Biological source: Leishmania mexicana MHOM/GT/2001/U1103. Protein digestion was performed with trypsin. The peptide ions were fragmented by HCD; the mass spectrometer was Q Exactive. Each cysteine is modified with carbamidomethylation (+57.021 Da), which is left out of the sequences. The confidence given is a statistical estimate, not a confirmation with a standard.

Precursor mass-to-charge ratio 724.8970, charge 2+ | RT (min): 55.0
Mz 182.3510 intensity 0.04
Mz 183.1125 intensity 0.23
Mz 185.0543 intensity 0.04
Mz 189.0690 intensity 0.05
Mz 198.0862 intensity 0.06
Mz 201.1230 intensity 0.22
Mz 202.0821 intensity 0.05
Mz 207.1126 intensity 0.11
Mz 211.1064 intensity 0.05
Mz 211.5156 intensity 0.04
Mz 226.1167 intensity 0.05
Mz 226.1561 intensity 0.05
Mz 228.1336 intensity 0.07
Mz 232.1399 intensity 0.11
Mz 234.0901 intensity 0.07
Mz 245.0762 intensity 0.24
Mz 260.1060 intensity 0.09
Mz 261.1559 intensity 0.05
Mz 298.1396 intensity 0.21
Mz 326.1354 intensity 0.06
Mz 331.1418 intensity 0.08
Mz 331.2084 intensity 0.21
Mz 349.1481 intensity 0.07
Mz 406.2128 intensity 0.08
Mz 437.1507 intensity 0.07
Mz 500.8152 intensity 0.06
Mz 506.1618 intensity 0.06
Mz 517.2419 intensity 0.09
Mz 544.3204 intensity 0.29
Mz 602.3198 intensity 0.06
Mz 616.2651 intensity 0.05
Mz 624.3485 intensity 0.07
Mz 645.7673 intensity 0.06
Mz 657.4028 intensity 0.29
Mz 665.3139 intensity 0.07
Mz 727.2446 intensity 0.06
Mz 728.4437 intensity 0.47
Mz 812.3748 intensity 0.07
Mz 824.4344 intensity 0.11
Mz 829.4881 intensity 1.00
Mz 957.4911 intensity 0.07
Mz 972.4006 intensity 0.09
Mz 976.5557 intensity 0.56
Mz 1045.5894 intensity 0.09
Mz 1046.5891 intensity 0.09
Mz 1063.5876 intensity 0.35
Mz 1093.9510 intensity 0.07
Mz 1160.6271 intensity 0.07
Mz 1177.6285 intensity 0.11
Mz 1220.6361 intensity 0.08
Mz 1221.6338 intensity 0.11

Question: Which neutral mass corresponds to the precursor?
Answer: 1447.779 Da, found by subtracting 1.00728 from the m/z and multiplying the difference by 2.

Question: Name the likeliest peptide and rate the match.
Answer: LGTNSFTALNVVGR
Reliability: firm, 99%

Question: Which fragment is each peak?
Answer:
  228.13 internal LN
  232.14 y2
  331.21 y3
  544.32 y5
  657.40 y6
  728.44 y7
  829.49 y8
  976.56 y9
  1063.59 y10
  1177.63 y11
Likely interfering peptide: NSFECFMQCVK [z=2] - b2 202.08, b3 349.15, y3 406.21, y5 665.31, y6 812.37